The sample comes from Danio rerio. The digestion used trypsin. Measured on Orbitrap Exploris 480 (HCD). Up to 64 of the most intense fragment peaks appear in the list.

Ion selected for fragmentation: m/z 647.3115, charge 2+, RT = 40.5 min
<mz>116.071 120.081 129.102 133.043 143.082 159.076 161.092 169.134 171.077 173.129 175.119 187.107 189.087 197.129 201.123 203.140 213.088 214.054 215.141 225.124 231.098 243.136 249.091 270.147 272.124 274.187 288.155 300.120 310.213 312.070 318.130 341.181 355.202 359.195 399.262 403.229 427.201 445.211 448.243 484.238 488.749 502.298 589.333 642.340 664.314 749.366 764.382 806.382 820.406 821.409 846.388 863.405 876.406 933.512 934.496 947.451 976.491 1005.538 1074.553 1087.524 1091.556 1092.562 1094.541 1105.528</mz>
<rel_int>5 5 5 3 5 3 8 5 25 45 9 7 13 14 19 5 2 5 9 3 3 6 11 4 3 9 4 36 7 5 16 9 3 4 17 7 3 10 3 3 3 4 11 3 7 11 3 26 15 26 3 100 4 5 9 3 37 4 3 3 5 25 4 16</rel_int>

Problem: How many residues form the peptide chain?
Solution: It contains 12 residues.

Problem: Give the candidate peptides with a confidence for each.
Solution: STELGGC[Carbamidomethyl]SVEVR, 99%

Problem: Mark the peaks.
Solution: 133.043 imm(C(cam)), 161.092 a2, 171.077 b2-18, 175.119 y1, 187.107 int. SV, 189.087 b2, 213.088 int. TE-18, 215.141 int. EL-28, 225.124 int. EL-18, 231.098 int. TE, 243.136 int. EL, 274.187 y2, 300.120 b3-18, 318.130 b3, 403.229 y3, 488.749 y9^2, 502.298 y4, 589.333 y5, 749.366 y6, 806.382 y7, 846.388 y8-17, 863.405 y8, 976.491 y9, 1087.524 y10-18, 1105.528 y10